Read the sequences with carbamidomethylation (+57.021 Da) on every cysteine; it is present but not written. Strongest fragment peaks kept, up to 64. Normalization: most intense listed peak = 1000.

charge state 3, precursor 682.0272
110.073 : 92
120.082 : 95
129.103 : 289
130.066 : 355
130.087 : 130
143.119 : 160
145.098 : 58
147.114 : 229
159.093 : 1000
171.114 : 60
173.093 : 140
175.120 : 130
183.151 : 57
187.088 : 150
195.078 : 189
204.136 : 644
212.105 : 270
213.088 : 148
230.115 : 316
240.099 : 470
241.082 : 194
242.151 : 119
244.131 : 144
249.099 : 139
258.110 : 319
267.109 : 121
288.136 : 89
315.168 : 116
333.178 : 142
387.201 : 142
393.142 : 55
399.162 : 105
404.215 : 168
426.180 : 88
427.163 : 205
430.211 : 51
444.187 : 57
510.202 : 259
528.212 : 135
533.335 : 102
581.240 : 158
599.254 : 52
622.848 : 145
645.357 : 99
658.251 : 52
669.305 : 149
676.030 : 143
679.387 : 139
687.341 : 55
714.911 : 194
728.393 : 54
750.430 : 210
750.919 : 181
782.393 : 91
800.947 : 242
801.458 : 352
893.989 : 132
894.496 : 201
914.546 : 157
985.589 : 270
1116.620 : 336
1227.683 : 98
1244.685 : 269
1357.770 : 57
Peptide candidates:
1. QEWTAAIQMAIRLQAEGK | confident
Modified residues: none
Chemical formula: C89H146N26O27S
Theoretical neutral mass: 2043.0571 Da
Source protein: Differentially expressed in FDCP 6 homolog (DEF6, Q9H4E7)
Measured neutral mass: 2043.060 Da
Stretches of unproven order: Q1-E2, L13-Q14
Peaks accounted for: 129.103 -> y1-18 | 130.087 -> y1-17 | 145.098 -> internal-TA-28 | 147.114 -> y1 | 159.093 -> W immonium | 173.093 -> internal-TA | 204.136 -> y2 | 230.115 -> a2 | 240.099 -> b2-18 | 241.082 -> b2-17 | 242.151 -> internal-IQ | 244.131 -> internal-TAA | 258.110 -> b2 | 288.136 -> internal-WT | 315.168 -> y3-18 | 333.178 -> y3 | 404.215 -> y4 | 426.180 -> b3-18 | 427.163 -> b3-17 | 430.211 -> internal-WTAA | 444.187 -> b3 | 528.212 -> b4-17 | 599.254 -> b5-17 | 622.848 -> y11(2+) | 645.357 -> y6 | 669.305 -> b6-18 | 676.030 -> precursor-18(3+) | 679.387 -> y12(2+) | 714.911 -> y13(2+) | 750.430 -> y14(2+) | 782.393 -> b7-18 | 800.947 -> y15(2+) | 801.458 -> y7 | 893.989 -> y16(2+) | 894.496 -> y16(2+) isotope | 914.546 -> y8 | 985.589 -> y9 | 1116.620 -> y10 | 1244.685 -> y11 | 1357.770 -> y12

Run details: Sample origin: Homo sapiens. Digestion was done with trypsin. The technique used to fragment the peptides was HCD.